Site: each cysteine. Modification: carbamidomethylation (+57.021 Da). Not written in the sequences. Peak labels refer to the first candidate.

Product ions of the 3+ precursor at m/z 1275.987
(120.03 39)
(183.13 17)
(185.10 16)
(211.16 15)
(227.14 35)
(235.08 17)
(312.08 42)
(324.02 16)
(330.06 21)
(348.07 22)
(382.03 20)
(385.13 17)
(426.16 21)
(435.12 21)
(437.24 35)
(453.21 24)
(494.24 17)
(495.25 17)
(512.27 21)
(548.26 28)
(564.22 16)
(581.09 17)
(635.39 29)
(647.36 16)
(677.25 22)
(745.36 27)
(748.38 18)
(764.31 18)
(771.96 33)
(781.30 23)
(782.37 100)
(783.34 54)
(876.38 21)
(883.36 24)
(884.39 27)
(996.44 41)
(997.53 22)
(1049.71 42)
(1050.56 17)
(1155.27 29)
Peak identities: [(185.10, "y1"), (385.13, "y3"), (782.37, "y6"), (883.36, "y7"), (996.44, "y8"), (1049.71, "y18(2+)"), (348.07, "b3"), (495.25, "b4"), (781.30, "b7"), (183.13, "b2-18"), (330.06, "b3-18"), (677.25, "b6-17"), (876.38, "b8-18"), (548.26, "y4 or b5-18"), (764.31, "b7-17 or y6-18"), (120.03, "imm F"), (783.34, "y6 iso1"), (997.53, "y8 iso1")]
Proposed peptides:
- ISFFAQSLSTPIPEPLPVDNMPTFTVLTPHYAER[Label:13C(6)15N(4)], 90%
PTMs: a heavy SILAC label on R34
Chemical formula: C171[13C]6H267N37[15N]4O51S
Theoretical neutral mass: 3824.9363 Da
Share of listed intensity explained: 51%
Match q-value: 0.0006

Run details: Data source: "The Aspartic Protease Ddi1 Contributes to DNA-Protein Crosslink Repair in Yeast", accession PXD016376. Source organism: Saccharomyces cerevisiae. Experimental condition: material: chromatin fraction. The proteins had been digested by trypsin. Tandem mass spectra were obtained on Orbitrap Fusion by means of HCD fragmentation. Expect fragment mass errors of up to 0.5 m/z.